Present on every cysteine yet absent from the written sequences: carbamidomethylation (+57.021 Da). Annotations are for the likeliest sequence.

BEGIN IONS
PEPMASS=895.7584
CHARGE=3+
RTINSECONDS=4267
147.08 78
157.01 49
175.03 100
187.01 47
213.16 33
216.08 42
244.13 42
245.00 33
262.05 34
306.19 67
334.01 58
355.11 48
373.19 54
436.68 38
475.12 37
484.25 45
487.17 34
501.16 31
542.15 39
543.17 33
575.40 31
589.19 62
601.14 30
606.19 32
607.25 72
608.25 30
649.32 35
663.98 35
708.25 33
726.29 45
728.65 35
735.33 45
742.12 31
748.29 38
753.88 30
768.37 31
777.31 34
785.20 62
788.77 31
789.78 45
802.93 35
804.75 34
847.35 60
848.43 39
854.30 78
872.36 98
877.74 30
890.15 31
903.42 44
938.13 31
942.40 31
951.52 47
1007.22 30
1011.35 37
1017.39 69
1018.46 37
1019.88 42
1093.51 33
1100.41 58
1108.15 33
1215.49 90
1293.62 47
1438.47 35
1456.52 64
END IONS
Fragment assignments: 872.36 y7 or b7; 1215.49 y10; 147.08 y1; 854.30 b7-H2O or y7-H2O; 607.25 y5; 847.35 b21+++; 1100.41 y9; 157.01 b1; 735.33 y6; 216.08 a2; 244.13 b2; 1019.88 y17++; 436.68 b7++ or y7++; 262.05 y2; 1093.51 y18++; 501.16 b4; 608.25 y5 iso1
Leading candidate: [Carbamyl]-LSQEFHSLEDKLDLDHKSEEDK, 80%
Measured neutral mass: 2684.253 Da

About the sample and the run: The digesting enzyme was trypsin. Acquired with HCD fragmentation. Expect fragment mass errors of up to 0.5 m/z.